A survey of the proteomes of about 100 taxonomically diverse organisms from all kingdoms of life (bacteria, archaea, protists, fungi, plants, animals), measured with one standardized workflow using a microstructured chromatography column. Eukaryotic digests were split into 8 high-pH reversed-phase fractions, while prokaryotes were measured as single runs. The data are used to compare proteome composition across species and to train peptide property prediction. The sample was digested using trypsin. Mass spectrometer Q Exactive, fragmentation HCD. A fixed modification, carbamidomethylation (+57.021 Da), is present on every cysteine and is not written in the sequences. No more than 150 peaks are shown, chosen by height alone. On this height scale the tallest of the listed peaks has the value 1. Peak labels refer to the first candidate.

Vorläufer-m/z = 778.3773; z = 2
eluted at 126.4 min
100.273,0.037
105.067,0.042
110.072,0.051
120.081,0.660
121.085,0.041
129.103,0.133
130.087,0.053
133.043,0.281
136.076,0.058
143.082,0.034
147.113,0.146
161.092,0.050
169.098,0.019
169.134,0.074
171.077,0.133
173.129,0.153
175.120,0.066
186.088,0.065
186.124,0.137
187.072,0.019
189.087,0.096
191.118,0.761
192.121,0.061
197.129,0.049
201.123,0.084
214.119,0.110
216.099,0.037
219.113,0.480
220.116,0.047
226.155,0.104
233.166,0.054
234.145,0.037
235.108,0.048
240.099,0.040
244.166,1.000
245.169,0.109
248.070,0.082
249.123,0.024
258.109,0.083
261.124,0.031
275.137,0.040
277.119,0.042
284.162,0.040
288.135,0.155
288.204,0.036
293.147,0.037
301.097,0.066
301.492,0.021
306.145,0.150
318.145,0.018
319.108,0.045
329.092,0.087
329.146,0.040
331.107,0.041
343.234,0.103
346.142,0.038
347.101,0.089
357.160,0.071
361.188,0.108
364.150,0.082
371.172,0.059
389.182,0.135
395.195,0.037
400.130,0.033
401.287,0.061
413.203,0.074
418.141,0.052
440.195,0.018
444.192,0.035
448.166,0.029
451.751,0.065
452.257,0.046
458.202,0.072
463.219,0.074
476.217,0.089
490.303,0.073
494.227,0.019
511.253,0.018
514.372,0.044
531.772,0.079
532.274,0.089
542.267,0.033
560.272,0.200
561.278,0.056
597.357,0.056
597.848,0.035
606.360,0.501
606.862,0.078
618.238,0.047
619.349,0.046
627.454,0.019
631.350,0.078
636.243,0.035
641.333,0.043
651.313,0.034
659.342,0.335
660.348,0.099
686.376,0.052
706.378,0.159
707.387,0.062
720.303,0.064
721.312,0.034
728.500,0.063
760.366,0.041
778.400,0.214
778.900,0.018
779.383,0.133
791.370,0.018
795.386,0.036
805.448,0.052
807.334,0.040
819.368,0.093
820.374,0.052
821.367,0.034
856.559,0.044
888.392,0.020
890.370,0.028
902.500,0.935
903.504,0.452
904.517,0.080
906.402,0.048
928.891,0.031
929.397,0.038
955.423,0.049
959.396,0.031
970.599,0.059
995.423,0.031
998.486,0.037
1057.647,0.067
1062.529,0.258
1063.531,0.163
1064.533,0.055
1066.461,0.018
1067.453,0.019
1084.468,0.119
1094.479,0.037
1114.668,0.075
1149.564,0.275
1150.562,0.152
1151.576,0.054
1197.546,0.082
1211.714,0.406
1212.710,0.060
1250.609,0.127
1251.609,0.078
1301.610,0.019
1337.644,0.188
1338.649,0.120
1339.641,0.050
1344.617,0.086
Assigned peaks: y2+ 244.166, y8+ 902.500, a2+ 191.118, immonium F 120.081, b2+ 219.113, y8+ M+1 903.504, int(PVSEFV) 659.342, immonium C(cam) 133.043, y10+ 1149.564, y9+ 1062.529, int(PVSEF) 560.272, y12+ 1337.644, y9+ M+1 1063.531, y6+ 706.378, b3-H2O+ 288.135, y10+ M+1 1150.562, b3+ 306.145, y1+ 147.113, b4-H2O+ 389.182, int(ST-H2O) 171.077, y1-H2O+ 129.103, y11+ 1250.609, y12+ M+1 1338.649, y2+ M+1 245.169, y2-H2O+ 226.155, y3+ 343.234, int(PVSEFV) M+1 660.348, int(ST) 189.087, y9++ M+1 532.274, b5-H2O+ 476.217, int(SEF) 364.150, int(SC) 248.070, y9++ 531.772, y11+ M+1 1251.609, int(VSEF) 463.219, int(PV-CO) 169.134, int(PVSE) 413.203, y4+ 490.303, int(CPV) 357.160, y8++ 451.751, y6+ M+1 707.387, a2+ M+1 192.121, int(PVSEF) M+1 561.278, y9+ M+2 1064.533, y10+ M+2 1151.576, y1-NH3+ 130.087, y7+ 805.448, int(ST-CO) 161.092, int(PV) 197.129, int(FS) 235.108, b2+ M+1 220.116, y5+ 619.349, y8++ M+1 452.257, int(EF) 277.119, immonium F M+1 121.085, int(PVS) 284.162, int(SEF-H2O) 346.142, int(SCPV) 444.192, b6-H2O+ 636.243, int(EF-CO) 249.123, b5+ 494.227, b10+ 1066.461
Proposed sequence: AFSTSCPVSEFVPK
Chance of being right: 99%
Could also be: nothing close
Monoisotopic mass: 1554.7388 Da | Precursor error: +0.8 ppm | Cleavages seen: 12 of 13 | Protein: Oxaloacetate tautomerase FAHD1, mitochondrial (FAHD1, F1NXZ7) | Species: Gallus gallus | Neutral mass: 1554.740 Da | Residues the ladder does not order: A1-F2